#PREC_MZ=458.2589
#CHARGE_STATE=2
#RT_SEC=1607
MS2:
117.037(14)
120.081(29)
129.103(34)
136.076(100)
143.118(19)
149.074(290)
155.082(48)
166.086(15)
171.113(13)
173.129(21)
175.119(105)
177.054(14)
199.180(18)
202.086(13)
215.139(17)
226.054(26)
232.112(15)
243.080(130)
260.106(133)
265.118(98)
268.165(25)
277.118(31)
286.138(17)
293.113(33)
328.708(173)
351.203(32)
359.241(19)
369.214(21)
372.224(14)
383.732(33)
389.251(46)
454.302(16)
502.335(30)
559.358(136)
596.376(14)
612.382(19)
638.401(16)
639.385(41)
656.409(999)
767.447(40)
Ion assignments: y1 (175.119), y3 (389.251), y4 (502.335), y5 (559.358), y6 (656.409), y6(2+) (328.708), b2 (260.106), y3-NH3 (372.224), y6-H2O (638.401), y6-NH3 (639.385), y7-NH3 (767.447), y7-H2O(2+) (383.732), b2-NH3 (243.080), a2 (232.112), int GI-CO (143.118), int PG (155.082), int GI (171.113), int IT (215.139), int PGI (268.165), int PGIT (369.214)
Proposed sequence: MQPGITLR, probability 99%
Modifications: none | Molecular formula: C39H70N12O11S | Calculated mass: 914.5008 Da | Cleavages seen: 5 of 7 | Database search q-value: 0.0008 | Neutral mass: 914.503 Da

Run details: The proteins had been digested by trypsin. Fragmentation: HCD; instrument: Q Exactive.